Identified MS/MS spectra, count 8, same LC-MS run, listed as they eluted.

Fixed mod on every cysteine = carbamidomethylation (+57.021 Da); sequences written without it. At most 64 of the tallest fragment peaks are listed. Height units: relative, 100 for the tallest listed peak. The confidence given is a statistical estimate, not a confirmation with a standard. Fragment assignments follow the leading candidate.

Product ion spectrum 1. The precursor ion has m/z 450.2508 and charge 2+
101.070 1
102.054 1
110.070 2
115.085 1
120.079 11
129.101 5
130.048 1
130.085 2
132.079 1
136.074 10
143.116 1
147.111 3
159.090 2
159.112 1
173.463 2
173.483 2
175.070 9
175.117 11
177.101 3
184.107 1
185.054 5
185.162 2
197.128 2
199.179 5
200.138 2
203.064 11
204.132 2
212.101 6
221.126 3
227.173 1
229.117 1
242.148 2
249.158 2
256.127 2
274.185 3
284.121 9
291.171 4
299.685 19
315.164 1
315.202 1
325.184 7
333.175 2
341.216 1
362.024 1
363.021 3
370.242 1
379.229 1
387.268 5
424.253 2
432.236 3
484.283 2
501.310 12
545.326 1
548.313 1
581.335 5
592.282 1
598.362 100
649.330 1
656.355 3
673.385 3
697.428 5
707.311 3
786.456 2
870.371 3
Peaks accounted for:
175.12,y1 +R
274.19,y2 +V
387.27,y3 +L
501.31,y4 +N
598.36,y5 +P
299.69,y5 2+
697.43,y6 +V
203.06,b2 +DS
370.24,y3-NH3
484.28,y4-NH3
581.34,y5-NH3
291.17,y5-NH3 2+
185.05,b2-H2O
284.12,b3-H2O
175.07,a2
184.11,internal PN-CO
197.13,internal VP
212.10,internal PN
325.18,internal PNL
424.25,internal VPNL
Peptide matches:
1. DSVPNLVR - confident
Precursor error: -0.2 ppm
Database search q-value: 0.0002

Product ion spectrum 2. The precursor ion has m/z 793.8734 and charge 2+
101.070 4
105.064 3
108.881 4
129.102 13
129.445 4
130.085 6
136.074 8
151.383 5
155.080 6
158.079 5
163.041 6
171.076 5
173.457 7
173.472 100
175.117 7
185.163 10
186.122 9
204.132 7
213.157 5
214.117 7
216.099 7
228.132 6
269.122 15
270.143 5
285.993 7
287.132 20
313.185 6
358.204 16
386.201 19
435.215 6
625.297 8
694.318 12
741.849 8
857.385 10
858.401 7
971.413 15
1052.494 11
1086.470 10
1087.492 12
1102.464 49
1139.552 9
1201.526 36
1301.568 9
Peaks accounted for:
694.32,y6
857.39,y7 +Y
971.41,y8 +N
1102.46,y9 +M
1201.53,y10 +V
287.13,b3 +ATN
386.20,b4 +V
129.10,y1-H2O
130.09,y1-NH3
155.08,b2-H2O
269.12,b3-H2O
358.20,a4
313.19,internal NVV
136.07,immonium Y
Peptide matches:
1. ATNVVMNYTETESK - fairly confident
Precursor error: +1.8 ppm
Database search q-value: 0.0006

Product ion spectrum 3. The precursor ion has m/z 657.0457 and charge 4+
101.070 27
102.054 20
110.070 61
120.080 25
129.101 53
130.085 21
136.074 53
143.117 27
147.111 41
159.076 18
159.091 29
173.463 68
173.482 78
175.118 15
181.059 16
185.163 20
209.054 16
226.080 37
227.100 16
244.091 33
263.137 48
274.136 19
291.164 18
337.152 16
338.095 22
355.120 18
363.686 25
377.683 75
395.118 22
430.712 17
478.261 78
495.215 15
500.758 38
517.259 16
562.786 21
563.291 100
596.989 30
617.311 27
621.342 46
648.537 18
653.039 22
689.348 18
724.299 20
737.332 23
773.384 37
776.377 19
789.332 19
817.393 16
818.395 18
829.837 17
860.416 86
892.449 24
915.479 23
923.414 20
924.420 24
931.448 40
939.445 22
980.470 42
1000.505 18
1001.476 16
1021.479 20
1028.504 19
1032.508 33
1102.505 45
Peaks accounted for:
147.11,y1 +K
478.26,y4 +PSF
773.38,y7 +GTH
860.42,y8 +S
430.71,y8 2+
931.45,y9 +A
1032.51,y10 +T
924.42,y16 2+
129.10,y1-H2O
130.09,y1-NH3
226.08,b2-NH3
355.12,b3-NH3
101.07,a1
244.09,internal GAD
102.05,immonium E
110.07,immonium H
120.08,immonium F
136.07,immonium Y
159.09,immonium W
Peptide matches:
1. QNEGADYWDRETQTASGTHPSFK - fairly confident
Precursor error: +0.4 ppm
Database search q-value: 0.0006

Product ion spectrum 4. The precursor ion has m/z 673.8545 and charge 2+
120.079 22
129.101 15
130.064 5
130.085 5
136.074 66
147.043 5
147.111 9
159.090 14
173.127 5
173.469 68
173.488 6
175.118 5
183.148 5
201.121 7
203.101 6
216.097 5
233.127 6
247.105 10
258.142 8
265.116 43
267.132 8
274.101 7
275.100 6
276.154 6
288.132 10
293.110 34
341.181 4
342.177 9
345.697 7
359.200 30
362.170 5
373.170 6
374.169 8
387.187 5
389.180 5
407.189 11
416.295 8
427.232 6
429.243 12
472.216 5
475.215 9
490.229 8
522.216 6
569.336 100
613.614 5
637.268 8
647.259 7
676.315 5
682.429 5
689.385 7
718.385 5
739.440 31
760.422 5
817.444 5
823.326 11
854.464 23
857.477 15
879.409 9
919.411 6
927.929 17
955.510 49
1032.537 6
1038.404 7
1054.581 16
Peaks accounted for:
175.12,y1 +R
359.20,y3 +PS
569.34,y5 +PI
739.44,y7 +GI
854.46,y8 +D
955.51,y9 +T
1054.58,y10 +V
293.11,b2 +EY
342.18,y3-NH3
275.10,b2-H2O
374.17,b3-H2O
475.22,b4-H2O
647.26,b6-H2O
265.12,a2
173.13,internal VT-CO
201.12,internal VT
274.10,internal TDG
373.17,internal VTDG
387.19,internal TDGI
136.07,immonium Y
Peptide matches:
1. EYVTDGIPIPSR - confident
Precursor error: +4.9 ppm
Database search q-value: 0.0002
Probably co-isolated: QASLNLTIVDKPDPPAGIPAASDIRK/4 at m/z 672.62, with y1 147.11, y3 416.30, y6 689.39, y7 760.42, y8 857.48

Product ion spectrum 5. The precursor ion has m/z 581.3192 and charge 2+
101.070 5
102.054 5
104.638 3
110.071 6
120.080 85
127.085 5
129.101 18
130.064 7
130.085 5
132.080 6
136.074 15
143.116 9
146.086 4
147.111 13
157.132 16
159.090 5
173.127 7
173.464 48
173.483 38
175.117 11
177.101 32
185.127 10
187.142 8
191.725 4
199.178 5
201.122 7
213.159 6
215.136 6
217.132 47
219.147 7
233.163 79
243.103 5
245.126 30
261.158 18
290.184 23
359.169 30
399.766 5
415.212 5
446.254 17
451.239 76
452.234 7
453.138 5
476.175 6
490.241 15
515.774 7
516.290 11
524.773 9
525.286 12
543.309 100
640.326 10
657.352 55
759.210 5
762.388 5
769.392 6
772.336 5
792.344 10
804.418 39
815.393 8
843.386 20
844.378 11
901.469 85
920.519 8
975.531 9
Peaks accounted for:
147.11,y1 +K
446.25,y4 +PTT
543.31,y5 +P
657.35,y6 +N
804.42,y7 +F
901.47,y8 +P
451.24,y8 2+
524.77,y9 2+ +F
261.16,b2 +LF
129.10,y1-H2O
130.09,y1-NH3
640.33,y6-NH3
233.16,a2
217.13,internal FP-CO
245.13,internal FP
359.17,internal PFN
120.08,immonium F
Peptide matches:
1. LFPFNPPTTK - confident
Precursor error: +0.7 ppm
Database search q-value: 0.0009

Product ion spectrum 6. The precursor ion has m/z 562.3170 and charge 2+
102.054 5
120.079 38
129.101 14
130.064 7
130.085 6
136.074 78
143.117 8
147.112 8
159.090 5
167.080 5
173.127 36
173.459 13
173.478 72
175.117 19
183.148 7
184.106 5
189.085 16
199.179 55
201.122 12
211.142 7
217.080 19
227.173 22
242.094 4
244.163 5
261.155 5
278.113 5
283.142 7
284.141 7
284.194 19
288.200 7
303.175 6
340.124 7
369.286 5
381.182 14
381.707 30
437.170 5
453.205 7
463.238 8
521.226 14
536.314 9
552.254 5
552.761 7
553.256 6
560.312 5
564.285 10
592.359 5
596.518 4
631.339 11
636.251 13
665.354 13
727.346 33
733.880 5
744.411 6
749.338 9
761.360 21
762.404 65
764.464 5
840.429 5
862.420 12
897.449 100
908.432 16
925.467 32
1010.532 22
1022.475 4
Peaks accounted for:
175.12,y1 +R
303.18,y2 +Q
564.29,y4 +NF
727.35,y5 +Y
840.43,y6 +L
897.45,y7 +G
1010.53,y8 +L
227.17,b2 +IL
284.19,b3 +G
199.18,a2
120.08,immonium F
136.07,immonium Y
Peptide matches:
1. ILGLYNFQR - confident
Precursor error: +0.8 ppm
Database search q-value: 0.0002

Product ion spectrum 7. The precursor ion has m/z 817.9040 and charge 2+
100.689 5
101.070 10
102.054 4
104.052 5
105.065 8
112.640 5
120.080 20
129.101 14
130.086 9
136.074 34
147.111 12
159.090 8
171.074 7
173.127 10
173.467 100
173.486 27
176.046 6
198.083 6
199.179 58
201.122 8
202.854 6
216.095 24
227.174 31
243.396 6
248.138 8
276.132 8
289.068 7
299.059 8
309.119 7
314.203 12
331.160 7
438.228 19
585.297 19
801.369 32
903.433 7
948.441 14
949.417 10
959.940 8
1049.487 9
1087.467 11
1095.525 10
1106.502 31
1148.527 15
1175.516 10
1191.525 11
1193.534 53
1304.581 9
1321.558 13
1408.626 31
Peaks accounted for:
147.11,y1 +K
438.23,y4 +GSF
585.30,y5 +F
801.37,y7 +SE
948.44,y8 +F
1049.49,y9 +T
1106.50,y10 +G
1193.53,y11 +S
1408.63,y13 +SQ
227.17,b2 +IL
314.20,b3 +S
129.10,y1-H2O
130.09,y1-NH3
1175.52,y11-H2O
199.18,a2
173.13,internal LS-CO
198.08,internal SQ-H2O
201.12,internal LS
216.10,internal SQ
101.07,immonium Q
102.05,immonium E
120.08,immonium F
Peptide matches:
1. ILSQSGTFSEFGSFK - confident
Precursor error: -3.3 ppm
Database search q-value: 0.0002

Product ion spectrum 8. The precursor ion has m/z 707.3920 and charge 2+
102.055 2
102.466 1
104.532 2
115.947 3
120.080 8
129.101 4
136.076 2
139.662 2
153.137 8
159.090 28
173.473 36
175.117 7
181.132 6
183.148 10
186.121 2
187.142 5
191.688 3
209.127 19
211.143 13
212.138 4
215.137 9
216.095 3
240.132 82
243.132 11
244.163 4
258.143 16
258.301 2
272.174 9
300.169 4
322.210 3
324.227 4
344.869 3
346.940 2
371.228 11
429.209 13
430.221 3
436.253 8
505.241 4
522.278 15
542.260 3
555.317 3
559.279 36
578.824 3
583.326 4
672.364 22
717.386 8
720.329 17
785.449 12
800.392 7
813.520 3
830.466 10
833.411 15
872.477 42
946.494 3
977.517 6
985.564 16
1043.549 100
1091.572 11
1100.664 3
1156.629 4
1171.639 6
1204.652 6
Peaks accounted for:
175.12,y1 +R
559.28,y5
672.36,y6 +L
785.45,y7 +L
872.48,y8 +S
985.56,y9 +L
1171.64,y10 +W
243.13,b2 +LE
429.21,b3 +W
215.14,a2
324.23,internal LLP
102.06,immonium E
159.09,immonium W
Peptide matches:
1. LEWLSLLPSAER - confident
Precursor error: +2.2 ppm
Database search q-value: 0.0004

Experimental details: The sample was obtained from Labeo rohita. Experimental condition: material: intestine tissue; treatment: vehicle (PBS injection); time: 48 hours post infection. Digestion was done with trypsin. Fragmentation was carried out by HCD, with Orbitrap Fusion as the instrument.